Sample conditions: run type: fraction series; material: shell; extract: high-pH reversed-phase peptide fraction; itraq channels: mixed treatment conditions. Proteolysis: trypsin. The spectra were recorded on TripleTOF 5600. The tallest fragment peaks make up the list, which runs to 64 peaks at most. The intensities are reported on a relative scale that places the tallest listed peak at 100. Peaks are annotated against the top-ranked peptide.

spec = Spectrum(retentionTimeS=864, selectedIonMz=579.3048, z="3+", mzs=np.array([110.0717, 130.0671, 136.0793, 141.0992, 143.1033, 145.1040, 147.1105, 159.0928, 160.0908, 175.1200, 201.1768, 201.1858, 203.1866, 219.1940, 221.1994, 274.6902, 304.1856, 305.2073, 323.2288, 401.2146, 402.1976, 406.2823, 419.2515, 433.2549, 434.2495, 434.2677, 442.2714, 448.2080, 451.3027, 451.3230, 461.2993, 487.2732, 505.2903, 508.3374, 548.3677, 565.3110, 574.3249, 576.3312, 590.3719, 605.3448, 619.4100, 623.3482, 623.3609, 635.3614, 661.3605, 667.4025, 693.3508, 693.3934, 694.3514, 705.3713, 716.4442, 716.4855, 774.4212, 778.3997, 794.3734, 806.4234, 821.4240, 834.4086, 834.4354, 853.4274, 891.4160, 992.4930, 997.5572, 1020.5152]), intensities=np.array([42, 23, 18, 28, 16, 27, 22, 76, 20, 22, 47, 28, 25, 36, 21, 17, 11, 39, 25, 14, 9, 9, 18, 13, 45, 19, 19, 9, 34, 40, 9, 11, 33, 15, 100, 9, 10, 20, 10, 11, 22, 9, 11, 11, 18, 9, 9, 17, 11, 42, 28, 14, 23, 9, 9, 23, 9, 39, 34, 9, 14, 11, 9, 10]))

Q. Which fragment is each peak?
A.
  451.3230 y1
  548.3677 y2
  274.6902 y2^2
  619.4100 y3
  434.2495 b1
  505.2903 b2
  576.3312 b3
  705.3713 b4
  834.4086 b5
  487.2732 b2-H2O
  806.4234 a5
  159.0928 imm W

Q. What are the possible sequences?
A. {"[+304.2054]-EAAEEWPAPK[+304.2054]": "99%"}

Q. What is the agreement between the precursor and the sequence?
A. Error in ppm: -27.4 (calculated m/z 579.3207).

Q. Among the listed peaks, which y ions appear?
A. y1, y2 and y3.

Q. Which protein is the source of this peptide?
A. Proton pump-interactor (Ahy_B08g092608, A0A444Y454), residues 67 to 76 (other genes whose proteins hold it: 1).